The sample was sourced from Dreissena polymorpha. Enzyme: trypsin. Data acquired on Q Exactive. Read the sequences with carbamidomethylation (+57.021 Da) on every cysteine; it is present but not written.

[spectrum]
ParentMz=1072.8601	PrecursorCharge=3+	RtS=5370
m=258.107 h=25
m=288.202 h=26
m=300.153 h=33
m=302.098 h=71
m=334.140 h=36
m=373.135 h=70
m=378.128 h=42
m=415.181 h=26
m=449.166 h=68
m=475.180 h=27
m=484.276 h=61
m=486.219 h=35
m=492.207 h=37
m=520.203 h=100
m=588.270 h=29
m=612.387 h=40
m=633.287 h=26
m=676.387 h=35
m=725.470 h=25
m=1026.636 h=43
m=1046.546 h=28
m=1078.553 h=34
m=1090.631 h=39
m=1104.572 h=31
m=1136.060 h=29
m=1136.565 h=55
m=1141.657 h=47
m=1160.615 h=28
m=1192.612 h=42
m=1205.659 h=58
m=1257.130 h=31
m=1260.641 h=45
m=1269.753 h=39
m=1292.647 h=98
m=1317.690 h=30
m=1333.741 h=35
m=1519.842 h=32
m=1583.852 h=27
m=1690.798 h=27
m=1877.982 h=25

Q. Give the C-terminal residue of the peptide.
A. Arginine, R.

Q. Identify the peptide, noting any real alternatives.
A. AFDDAIAELDTLNEDSYKDSTLIM[Oxidation]QLLR
ID confidence: near certain, 99%

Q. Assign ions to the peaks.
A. 288.202 [y2], 676.387 [y5], 1090.631 [y9], 1205.659 [y10], 1333.741 [y11], 1583.852 [y13], 1078.553 [y18 2+], 1136.060 [y19 2+], 1192.612 [y20 2+], 1257.130 [y21 2+], 1292.647 [y22 2+], 334.140 [b3], 449.166 [b4], 520.203 [b5], 633.287 [b6], 612.387 [y5-CH4SO], 725.470 [y6-CH4SO], 1026.636 [y9-CH4SO], 1141.657 [y10-CH4SO], 1269.753 [y11-CH4SO], 1519.842 [y13-CH4SO], 1046.546 [y18-CH4SO 2+], 1260.641 [y22-CH4SO 2+], 492.207 [a5], 300.153 [DAI internal], 302.098 [DDA internal], 378.128 [FDD internal], 415.181 [DDAI internal], 1136.565 [y19 2+ iso1]

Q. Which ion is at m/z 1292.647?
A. m/z 1292.647 represents y22 2+, namely the last 22 residues (AELDTLNEDSYKDSTLIMQLLR), charge 2+.